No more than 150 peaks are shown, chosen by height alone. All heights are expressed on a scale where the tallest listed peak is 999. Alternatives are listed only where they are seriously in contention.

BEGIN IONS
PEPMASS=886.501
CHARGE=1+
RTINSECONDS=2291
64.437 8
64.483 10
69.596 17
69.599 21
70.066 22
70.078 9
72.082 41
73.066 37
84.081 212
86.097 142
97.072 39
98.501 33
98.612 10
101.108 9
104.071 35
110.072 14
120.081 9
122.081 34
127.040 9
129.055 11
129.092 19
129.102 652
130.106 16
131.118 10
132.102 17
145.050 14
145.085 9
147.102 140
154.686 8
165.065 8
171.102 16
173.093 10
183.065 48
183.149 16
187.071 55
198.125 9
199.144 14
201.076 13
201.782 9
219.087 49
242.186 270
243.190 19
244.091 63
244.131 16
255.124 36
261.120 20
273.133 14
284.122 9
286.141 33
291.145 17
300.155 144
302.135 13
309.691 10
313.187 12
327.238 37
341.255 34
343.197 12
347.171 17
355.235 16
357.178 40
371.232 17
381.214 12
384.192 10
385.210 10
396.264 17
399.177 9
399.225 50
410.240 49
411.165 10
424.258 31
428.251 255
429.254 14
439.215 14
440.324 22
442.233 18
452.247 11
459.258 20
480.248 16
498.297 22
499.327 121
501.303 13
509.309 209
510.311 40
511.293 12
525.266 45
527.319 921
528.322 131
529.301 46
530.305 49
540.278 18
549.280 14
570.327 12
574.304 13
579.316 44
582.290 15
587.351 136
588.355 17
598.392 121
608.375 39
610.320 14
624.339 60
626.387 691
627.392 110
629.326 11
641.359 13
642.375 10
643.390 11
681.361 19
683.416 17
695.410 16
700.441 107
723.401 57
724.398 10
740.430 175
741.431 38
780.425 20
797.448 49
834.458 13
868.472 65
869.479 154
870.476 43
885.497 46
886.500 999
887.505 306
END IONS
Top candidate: GELKVVNGA (0.99)
Bonds covered: 7 of 8
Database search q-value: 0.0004
Protein: Splicing factor 3B subunit 1 (SF3B1, O75533)
Organism: Homo sapiens
Observed mass: 885.494 Da
Stretches of unproven order: G1-E2
Annotation:
886.500,prec
527.319,b5
626.387,b6
887.505,prec 13C
242.186,internal-LK
428.251,b4
84.081,immonium K-NH3
509.309,b5-H2O
740.430,b7
869.479,prec-NH3
300.155,b3
86.097,immonium L/I
587.351,y6
528.322,b5 13C
598.392,a6
499.327,a5
627.392,b6 13C
700.441,y7
723.401,b7-NH3
187.071,b2
410.240,b4-H2O
797.448,b8
870.476,prec-NH3 13C
72.082,immonium V
510.311,b5-H2O 13C
608.375,b6-H2O
741.431,b7 13C
327.238,internal-KVV
341.255,internal-LKV
440.324,internal-LKVV
261.120,y3
459.258,y5
780.425,b8-NH3
243.190,internal-LK 13C
442.233,y5-NH3
371.232,internal-ELK
588.355,y6 13C
683.416,y7-NH3
429.254,b4 13C
199.144,internal-VV
313.187,internal-VVN
570.327,y6-NH3
724.398,b7-NH3 13C
101.108,immonium K

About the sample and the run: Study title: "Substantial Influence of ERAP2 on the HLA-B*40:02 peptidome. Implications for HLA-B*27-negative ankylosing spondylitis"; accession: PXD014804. The biological source of the sample is Homo sapiens. Recorded for this sample: strain: HMy2.C1R transfected with HLA-B*40:02; material: B lymphoblastoid cells; extract: HLA class I-bound peptides (W6/32 immunoaffinity, acid elution). Data were acquired on peptides that had not been treated with a protease. Fragmentation by HCD; spectra measured on Q Exactive.